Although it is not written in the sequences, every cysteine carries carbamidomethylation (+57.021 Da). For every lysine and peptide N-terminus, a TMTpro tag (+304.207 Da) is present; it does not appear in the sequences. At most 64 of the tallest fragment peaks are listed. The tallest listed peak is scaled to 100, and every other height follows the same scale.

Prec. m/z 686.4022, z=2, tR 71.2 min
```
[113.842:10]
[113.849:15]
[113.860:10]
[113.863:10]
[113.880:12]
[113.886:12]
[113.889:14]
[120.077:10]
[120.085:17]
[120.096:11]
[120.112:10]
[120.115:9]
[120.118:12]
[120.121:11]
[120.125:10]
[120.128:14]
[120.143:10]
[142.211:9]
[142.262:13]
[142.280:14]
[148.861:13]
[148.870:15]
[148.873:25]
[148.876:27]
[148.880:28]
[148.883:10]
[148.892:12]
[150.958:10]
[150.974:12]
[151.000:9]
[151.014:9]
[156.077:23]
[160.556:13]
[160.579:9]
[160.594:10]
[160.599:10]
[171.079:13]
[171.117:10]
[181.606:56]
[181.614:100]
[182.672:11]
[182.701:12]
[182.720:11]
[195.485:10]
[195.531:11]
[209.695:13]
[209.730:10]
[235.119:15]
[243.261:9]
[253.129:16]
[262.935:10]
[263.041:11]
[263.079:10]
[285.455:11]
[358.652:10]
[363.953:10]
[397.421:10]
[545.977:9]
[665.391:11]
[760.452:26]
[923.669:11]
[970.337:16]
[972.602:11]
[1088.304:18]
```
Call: INIDVLFPH (0.70)
Matched peaks: y1 at 156.077, y2 at 253.129, b4 at 760.452, b6 at 972.602, y2-H2O at 235.119

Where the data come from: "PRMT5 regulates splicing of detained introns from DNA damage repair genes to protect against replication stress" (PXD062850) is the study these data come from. Species: Homo sapiens. Cleaved with trypsin. Instrument used: Orbitrap Eclipse. Fragmentation used: HCD.